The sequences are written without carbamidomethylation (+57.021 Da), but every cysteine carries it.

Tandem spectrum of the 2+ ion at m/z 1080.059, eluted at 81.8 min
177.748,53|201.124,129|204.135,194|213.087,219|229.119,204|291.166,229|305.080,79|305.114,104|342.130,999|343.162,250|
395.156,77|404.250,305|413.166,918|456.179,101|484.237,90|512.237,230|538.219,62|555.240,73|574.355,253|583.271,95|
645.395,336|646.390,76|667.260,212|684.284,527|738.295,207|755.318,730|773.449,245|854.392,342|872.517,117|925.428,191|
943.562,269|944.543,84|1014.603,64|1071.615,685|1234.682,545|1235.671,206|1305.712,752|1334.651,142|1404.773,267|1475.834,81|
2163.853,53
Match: (fo)-SINPDEAVAYGAAVQAGILSGK
Conf.: 0.75
Other contenders: S(fo)INPDEAVAYGAAVQAGILSGK (prob. 0.10); something unlisted (prob. 0.15)
Localization is not certain.
Protein's organism: Sordaria macrospora
Neutral mass: 2158.103 Da
Labelled peaks for the first candidate: a2 = 201.12 | y2 = 204.14 | int PD = 213.09 | b2 = 229.12 | y3 = 291.17 | int PDE = 342.13 | b3 = 343.16 | y4 = 404.25 | int PDEA = 413.17 | int PDEAV = 512.24 | b5-NH3 = 538.22 | b5 = 555.24 | y6 = 574.36 | int PDEAVA = 583.27 | y7 = 645.40 | b6-NH3 = 667.26 | b6 = 684.28 | b7-NH3 = 738.30 | b7 = 755.32 | y8 = 773.45 | b8 = 854.39 | y9 = 872.52 | b9 = 925.43 | y10 = 943.56 | y11 = 1014.60 | y12 = 1071.62 | y13 = 1234.68 | y14 = 1305.71 | y15 = 1404.77 | y16 = 1475.83

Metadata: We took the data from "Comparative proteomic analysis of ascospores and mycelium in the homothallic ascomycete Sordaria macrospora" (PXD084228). The sample was sourced from Sordaria macrospora. Recorded for this sample: genotype: wild type; medium: SWG medium. Digestion protease: trypsin. MS2 spectra: HCD, acquired on Q Exactive HF.